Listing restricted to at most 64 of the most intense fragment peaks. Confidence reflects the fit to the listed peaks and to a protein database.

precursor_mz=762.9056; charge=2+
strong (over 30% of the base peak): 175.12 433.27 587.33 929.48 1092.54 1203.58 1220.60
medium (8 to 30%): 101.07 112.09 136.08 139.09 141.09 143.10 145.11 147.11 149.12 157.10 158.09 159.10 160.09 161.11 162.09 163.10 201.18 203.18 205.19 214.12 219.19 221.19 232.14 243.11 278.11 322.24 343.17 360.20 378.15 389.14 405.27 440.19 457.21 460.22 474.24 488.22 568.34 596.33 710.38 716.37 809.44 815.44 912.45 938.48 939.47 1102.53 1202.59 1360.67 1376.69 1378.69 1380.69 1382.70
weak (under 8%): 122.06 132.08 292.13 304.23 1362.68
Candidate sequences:
1. (+304.21)-QYNVELNQGR 99%
Modified residues: an iTRAQ 8-plex tag on the N-terminus | Monoisotopic mass: 1523.7999 Da | Explained intensity: 50% | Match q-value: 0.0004 | Protein: Protein fucoxanthin chlorophyll a/c protein (PTTT1_LOCUS16897, A0A8J9S4P9) | Protein positions: 168-177 | Protein's organism: Phaeodactylum tricornutum | Observed mass: 1523.797 Da | Order not shown by the fragments: none
Fragment matches:
433.27: b(1)
1092.54: y(9)
587.33: y(5)
175.12: y(1)
929.48: y(8)
710.38: b(3)
716.37: y(6)
474.24: y(4)
815.44: y(7)
938.48: b(5)
158.09: y(1)-NH3
457.21: y(4)-NH3
405.27: a(1)
360.20: y(3)
232.14: y(2)
912.45: y(8)-NH3
243.11: int NQ
112.09: immonium R-NH3
809.44: b(4)
278.11: int YN
596.33: b(2)
136.08: immonium Y
343.17: y(3)-NH3
214.12: int NV
101.07: immonium Q
568.34: a(2)

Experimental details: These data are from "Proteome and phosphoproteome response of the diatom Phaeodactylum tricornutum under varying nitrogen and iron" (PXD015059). Sample from Phaeodactylum tricornutum. Conditions of this sample: material: cells. Enzyme used for proteolysis: trypsin. What were the spectra measured on? LTQ Orbitrap Velos.